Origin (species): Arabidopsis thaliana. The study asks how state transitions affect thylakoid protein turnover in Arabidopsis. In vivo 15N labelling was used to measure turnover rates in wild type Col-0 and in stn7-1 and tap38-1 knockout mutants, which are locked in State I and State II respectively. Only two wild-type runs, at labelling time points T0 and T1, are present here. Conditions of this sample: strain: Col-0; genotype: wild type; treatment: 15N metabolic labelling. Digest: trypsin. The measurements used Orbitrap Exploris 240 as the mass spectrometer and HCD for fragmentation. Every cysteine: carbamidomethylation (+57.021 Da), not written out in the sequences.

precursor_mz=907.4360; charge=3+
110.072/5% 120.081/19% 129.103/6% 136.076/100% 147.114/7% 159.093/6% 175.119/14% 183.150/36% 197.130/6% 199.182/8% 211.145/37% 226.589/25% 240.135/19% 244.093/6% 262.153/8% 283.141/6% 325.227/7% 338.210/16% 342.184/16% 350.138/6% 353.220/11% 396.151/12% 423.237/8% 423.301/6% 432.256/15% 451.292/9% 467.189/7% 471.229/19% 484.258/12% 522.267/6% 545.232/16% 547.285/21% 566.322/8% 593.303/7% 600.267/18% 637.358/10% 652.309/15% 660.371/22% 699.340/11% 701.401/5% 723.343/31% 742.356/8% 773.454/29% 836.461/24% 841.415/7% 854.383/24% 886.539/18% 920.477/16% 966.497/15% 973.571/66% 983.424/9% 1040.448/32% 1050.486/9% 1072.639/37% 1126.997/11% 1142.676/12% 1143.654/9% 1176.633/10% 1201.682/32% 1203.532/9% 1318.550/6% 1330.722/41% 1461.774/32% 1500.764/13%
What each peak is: y1 +R = 175.119; y3 +FT = 423.237; y5 +ND = 652.309; y6 +A = 723.343; y7 +M = 854.383; y8 +E = 983.424; y9 +G = 1040.448; y11 +DY = 1318.550; y20²⁺ = 1126.997; b12²⁺ = 637.358; b3-NH3 = 338.210; b4-NH3 = 451.292; b5-NH3 = 566.322; b14-NH3 = 1500.764; imm H = 110.072; imm F = 120.081; imm Y = 136.076
Sequence: QILIDAVVHAVNEDYGEMANDFTR
Reliability: high
Modifications: none; Calculated mass: 2719.2912 Da; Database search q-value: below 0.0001